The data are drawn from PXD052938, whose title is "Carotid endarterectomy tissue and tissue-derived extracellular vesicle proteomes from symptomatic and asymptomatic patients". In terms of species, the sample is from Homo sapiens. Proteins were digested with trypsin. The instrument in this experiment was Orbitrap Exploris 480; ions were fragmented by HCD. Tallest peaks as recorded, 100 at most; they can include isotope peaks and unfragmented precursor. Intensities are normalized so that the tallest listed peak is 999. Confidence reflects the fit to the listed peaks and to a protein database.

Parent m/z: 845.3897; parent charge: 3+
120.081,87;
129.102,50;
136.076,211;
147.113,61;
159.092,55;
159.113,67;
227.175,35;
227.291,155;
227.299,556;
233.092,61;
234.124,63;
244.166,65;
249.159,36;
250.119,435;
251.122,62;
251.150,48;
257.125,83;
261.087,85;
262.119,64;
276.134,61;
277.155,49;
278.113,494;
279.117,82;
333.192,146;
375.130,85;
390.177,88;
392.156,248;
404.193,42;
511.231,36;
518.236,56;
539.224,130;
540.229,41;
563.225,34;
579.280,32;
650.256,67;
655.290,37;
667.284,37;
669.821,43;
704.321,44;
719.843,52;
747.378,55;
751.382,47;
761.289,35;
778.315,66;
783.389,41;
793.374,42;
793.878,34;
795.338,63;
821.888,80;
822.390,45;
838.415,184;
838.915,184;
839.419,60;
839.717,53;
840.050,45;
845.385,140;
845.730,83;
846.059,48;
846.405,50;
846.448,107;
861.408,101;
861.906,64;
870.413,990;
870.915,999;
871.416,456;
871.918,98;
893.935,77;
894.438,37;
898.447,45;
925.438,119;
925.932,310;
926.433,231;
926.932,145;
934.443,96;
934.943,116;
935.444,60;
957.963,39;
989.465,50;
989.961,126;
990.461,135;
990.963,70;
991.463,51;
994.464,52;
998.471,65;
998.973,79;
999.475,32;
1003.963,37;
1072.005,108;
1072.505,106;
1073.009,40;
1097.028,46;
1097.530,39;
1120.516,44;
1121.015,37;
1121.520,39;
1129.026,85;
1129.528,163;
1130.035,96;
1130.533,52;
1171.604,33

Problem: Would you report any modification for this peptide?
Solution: Yes, the peptide has oxidation on M19.

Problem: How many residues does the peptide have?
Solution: Number of residues: 22.

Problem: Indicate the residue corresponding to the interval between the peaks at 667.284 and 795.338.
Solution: Observed difference: 128.054. Matching residue: glutamine (Q). Residue mass: 128.059.

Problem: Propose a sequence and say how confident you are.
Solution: NYNFQQPGFTSGTGHFTAM[Oxidation]VWK
Estimated confidence: 0.99

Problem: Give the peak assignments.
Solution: 120.081 = Imm-F, 129.102 = y1-H2O, 136.076 = Imm-Y, 147.113 = y1, 159.092 = Imm-W, 234.124 = int(NF-CO), 250.119 = a2, 251.122 = a2+i, 257.125 = int(QQ), 261.087 = b2-NH3, 262.119 = int(NF), 276.134 = int(FQ), 278.113 = b2, 279.117 = b2+i, 333.192 = y2, 375.130 = b3-NH3, 390.177 = int(NFQ), 392.156 = b3, 404.193 = int(FQQ), 511.231 = a4, 518.236 = int(NFQQ), 539.224 = b4, 540.229 = b4+i, 650.256 = b5-NH3, 667.284 = b5, 719.843 = y13²⁺, 751.382 = y6, 778.315 = b6-NH3, 793.374 = y14²⁺, 793.878 = y14²⁺+i, 795.338 = b6, 821.888 = y15²⁺, 822.390 = y15²⁺+i, 838.415 = y16-CH4SO²⁺, 838.915 = y16-CH4SO²⁺+i, 839.419 = y16-CH4SO²⁺+2i, 839.717 = precursor-NH3³⁺, 840.050 = precursor-NH3³⁺+i, 845.385 = precursor³⁺, 861.408 = y16-H2O²⁺, 861.906 = y16-H2O²⁺+i, 870.413 = y16²⁺, 870.915 = y16²⁺+i, 871.416 = y16²⁺+2i, 871.918 = y16²⁺+3i, 898.447 = y7, 925.438 = y17-H2O²⁺, 925.932 = y17-NH3²⁺, 926.433 = y17-NH3²⁺+i, 926.932 = y17-NH3²⁺+2i, 934.443 = y17²⁺, 934.943 = y17²⁺+i, 935.444 = y17²⁺+2i, 989.465 = y18-H2O²⁺, 989.961 = y18-NH3²⁺, 990.461 = y18-NH3²⁺+i, 990.963 = y18-NH3²⁺+2i, 991.463 = y18-NH3²⁺+3i, 998.471 = y18²⁺, 998.973 = y18²⁺+i, 999.475 = y18²⁺+2i, 1072.005 = y19²⁺, 1072.505 = y19²⁺+i, 1073.009 = y19²⁺+2i, 1097.028 = y20-CH4SO²⁺, 1097.530 = y20-CH4SO²⁺+i, 1120.516 = y20-NH3²⁺, 1121.015 = y20-NH3²⁺+i, 1121.520 = y20-NH3²⁺+2i, 1129.026 = y20²⁺, 1129.528 = y20²⁺+i, 1130.035 = y20²⁺+2i, 1130.533 = y20²⁺+3i

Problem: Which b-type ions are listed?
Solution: b2, b3, b4, b5 and b6.

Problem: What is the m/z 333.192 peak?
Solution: The peak at m/z 333.192 comes from y2, that is, the last 2 residues (WK), charge 1+.